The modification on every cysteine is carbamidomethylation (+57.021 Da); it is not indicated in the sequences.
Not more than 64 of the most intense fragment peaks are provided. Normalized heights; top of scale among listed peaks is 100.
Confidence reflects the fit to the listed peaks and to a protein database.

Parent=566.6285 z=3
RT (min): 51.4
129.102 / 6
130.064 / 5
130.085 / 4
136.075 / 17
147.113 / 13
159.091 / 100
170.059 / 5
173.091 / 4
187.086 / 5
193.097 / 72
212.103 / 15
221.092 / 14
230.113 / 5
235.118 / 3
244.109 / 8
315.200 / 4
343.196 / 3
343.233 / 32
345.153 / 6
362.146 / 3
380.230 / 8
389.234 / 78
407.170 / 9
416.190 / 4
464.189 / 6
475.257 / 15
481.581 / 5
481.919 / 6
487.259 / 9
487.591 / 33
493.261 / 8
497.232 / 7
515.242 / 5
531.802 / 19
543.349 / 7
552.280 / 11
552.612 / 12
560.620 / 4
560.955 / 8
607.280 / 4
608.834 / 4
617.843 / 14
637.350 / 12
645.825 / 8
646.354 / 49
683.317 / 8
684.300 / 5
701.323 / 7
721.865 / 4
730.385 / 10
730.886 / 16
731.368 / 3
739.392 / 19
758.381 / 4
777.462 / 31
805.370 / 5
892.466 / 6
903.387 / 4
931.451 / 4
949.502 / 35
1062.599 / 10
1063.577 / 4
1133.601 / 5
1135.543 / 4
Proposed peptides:
1. GYWGTALGDPHTVPVK: 0.99
Chemical formula: C79H116N20O22
Monoisotopic mass: 1696.8573 Da
Precursor mass error: +3.7 ppm
Bonds covered: 9 of 15
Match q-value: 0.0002
Observed mass: 1696.864 Da
Order not shown by the fragments: G1-Y2, T5-A6, G8-D9, P10-H11, T12-V13, P14-V15
Marked peaks: 159.09 imm(W) | 389.23 y7++ | 193.10 a2 | 646.35 y13++ | 949.50 y9 | 343.23 y3 | 777.46 y7 | 739.39 y14++ | 531.80 y10++ | 136.08 imm(Y) | 730.89 y14-NH3++ | 212.10 internal GTA-H2O | 475.26 y9++ | 221.09 b2 | 617.84 y12++ | 147.11 y1 | 637.35 y13-H2O++ | 730.39 y14-H2O++ | 1062.60 y10 | 407.17 b3 | 493.26 y14+++ | 244.11 internal WG | 380.23 y7-H2O++ | 560.96 parent-NH3+++ | 543.35 y5 | 129.10 y1-H2O | 464.19 b4 | 345.15 internal WGT | 230.11 internal GTA | 130.09 y1-NH3 | 560.62 parent-H2O+++ | 608.83 y12-H2O++ | 173.09 internal TA | 416.19 internal WGTA | 235.12 internal PH | 343.20 internal GTAL

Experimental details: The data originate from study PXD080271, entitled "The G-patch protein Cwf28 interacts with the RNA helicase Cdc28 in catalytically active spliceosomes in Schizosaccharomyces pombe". Taxonomy: Schizosaccharomyces pombe. Proteolytic enzyme: trypsin. Instrument used: LTQ Orbitrap Elite. Fragmentation used: HCD.